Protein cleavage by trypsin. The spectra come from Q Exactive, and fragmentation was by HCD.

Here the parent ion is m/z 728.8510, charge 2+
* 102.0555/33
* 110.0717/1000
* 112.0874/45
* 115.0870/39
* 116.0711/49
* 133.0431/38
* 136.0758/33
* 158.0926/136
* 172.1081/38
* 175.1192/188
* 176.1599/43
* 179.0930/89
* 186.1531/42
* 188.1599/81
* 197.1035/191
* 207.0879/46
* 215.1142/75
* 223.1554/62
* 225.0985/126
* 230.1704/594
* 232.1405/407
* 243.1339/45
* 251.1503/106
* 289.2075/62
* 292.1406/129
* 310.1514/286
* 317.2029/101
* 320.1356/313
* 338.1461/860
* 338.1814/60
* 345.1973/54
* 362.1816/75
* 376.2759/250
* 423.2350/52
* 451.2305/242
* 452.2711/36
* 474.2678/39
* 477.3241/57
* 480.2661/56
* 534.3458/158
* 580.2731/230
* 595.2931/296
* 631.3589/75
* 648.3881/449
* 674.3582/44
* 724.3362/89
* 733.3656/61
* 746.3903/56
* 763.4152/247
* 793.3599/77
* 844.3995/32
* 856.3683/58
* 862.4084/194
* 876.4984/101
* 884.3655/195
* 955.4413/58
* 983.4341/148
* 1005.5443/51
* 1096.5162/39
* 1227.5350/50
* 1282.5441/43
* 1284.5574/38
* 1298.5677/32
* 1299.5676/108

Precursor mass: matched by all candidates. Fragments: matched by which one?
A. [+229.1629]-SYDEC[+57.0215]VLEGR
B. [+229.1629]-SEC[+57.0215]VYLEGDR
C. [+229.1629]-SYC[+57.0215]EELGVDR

A, [+229.1629]-SYDEC[+57.0215]VLEGR. Series b and y, matched ions: 12 for A, 2 for B and 3 for C.

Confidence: 99%
Peak labels:
102.06	E immonium
112.09	R-NH3 immonium
133.04	C(cam) immonium
136.08	Y immonium
158.09	y1-NH3
175.12	y1
215.11	y2-NH3
230.17	tag ion
232.14	y2
289.21	a1
317.20	b1
452.27	a2
474.27	y4
480.27	b2
595.29	b3
724.34	b4
733.37	y6
844.40	y7-H2O
856.37	a5
862.41	y7
884.37	b5
955.44	a6
983.43	b6
1096.52	b7